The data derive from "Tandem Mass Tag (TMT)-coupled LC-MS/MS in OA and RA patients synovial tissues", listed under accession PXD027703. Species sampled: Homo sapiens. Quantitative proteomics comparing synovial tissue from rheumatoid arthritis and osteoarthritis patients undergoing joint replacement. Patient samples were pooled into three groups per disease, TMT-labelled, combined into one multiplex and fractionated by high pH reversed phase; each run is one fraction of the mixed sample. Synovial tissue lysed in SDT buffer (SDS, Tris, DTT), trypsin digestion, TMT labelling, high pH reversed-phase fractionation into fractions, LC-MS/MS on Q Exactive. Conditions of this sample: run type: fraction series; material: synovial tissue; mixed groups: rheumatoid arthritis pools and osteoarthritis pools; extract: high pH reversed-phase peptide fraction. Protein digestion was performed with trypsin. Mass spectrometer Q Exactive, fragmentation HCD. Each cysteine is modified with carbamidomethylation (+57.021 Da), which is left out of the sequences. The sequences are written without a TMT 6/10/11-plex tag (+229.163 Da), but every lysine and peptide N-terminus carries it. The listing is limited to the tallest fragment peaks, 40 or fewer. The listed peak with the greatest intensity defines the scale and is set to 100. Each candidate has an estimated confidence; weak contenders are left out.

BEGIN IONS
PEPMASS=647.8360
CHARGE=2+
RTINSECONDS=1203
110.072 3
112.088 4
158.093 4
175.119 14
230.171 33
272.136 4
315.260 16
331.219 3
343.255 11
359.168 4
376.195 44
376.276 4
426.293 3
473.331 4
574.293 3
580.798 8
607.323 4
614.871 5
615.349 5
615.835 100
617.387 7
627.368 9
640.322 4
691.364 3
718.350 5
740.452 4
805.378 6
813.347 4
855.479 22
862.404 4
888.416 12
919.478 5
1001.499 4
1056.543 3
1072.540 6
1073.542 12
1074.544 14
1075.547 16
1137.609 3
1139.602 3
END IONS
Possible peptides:
1. LM(+15.99)SNLDSNR	secure
Elemental formula: C49[13C]4H92N15[15N]O19S
Theoretical neutral mass: 1293.6550 Da
Share of listed intensity explained: 72%
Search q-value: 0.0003
Species: Homo sapiens
Residues whose order the peaks leave open: L5-D6, S7-N8
Annotated peaks:
112.09  imm(R-NH3)
158.09  y1-NH3
175.12  y1
230.17  cleaved tag
272.14  y2-NH3
315.26  a1
343.26  b1
359.17  y3-NH3
376.20  y3
426.29  b2-CH4SO
615.84  p-CH4SO²⁺
627.37  b4-CH4SO
691.36  b4
718.35  y6
740.45  b5-CH4SO
805.38  y7
855.48  b6-CH4SO
888.42  y8-CH4SO
919.48  b6